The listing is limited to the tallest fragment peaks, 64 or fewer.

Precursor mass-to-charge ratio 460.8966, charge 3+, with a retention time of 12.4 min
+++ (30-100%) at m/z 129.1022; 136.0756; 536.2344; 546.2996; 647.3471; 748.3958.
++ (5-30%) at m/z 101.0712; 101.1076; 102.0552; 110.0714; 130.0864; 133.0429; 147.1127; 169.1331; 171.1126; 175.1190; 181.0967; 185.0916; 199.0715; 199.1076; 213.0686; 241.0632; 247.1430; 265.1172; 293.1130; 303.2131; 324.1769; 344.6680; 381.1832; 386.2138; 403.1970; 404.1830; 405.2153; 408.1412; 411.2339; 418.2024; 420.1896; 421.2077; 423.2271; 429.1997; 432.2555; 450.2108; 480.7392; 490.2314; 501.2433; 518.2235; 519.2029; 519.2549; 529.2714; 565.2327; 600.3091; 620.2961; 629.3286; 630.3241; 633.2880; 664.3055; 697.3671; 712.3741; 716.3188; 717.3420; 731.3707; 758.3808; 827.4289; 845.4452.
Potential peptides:
  KYEDPTTNERK, firm, 99%
Chemical formula: C58H93N17O22
Matched intensity: 70%
Cleavages seen: 8 of 10
Organism: Mytilus edulis
Neutral mass: 1379.668 Da
Annotation: [(101.1076, "a1"), (102.0552, "immonium E"), (129.1022, "y1-H2O"), (130.0864, "y1-NH3"), (136.0756, "immonium Y"), (147.1127, "y1"), (171.1126, "internal-PT-CO"), (181.0967, "internal-PT-H2O"), (199.1076, "internal-PT"), (265.1172, "internal-YE-CO"), (293.1130, "internal-YE"), (303.2131, "y2"), (324.1769, "y5^2"), (403.1970, "b3-H2O"), (404.1830, "b3-NH3"), (408.1412, "internal-YED"), (421.2077, "b3"), (423.2271, "y7^2"), (432.2555, "y3"), (480.7392, "y8^2"), (501.2433, "internal-TNER"), (518.2235, "b4-H2O"), (519.2029, "b4-NH3"), (529.2714, "y4-NH3"), (536.2344, "b4"), (546.2996, "y4"), (630.3241, "y5-NH3"), (633.2880, "b5"), (647.3471, "y5"), (716.3188, "b6-H2O"), (731.3707, "y6-NH3"), (748.3958, "y6"), (827.4289, "y7-H2O"), (845.4452, "y7")]

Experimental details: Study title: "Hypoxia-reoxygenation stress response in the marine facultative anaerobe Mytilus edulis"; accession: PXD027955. The sample originates from Mytilus edulis. The sample was digested using trypsin. Run on Q Exactive.